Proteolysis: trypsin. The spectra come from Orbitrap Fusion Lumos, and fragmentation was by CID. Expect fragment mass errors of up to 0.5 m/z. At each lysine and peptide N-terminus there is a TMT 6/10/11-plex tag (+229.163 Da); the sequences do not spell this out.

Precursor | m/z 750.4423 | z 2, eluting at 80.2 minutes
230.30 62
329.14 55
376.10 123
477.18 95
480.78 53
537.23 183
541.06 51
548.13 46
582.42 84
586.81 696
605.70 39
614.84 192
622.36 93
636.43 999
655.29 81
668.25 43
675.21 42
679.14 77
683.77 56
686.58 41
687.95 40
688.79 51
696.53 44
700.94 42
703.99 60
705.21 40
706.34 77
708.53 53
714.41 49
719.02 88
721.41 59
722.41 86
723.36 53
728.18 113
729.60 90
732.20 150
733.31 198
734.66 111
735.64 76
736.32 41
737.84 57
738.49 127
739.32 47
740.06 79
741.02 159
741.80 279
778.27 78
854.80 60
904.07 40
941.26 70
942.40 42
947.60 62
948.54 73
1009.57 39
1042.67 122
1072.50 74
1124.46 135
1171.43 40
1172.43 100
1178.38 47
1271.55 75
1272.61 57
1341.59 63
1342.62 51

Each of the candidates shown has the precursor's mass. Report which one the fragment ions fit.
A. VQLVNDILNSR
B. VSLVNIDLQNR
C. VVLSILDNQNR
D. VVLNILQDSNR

D.

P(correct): 95%
Labelled peaks: 329.14 is b1 | 376.10 is y3 | 537.23 is y9(2+) | 586.81 is y10(2+) | 655.29 is b4 | 732.20 is y6 | 941.26 is y8-18 | 1009.57 is b7 | 1072.50 is y9 | 1124.46 is b8 | 1171.43 is y10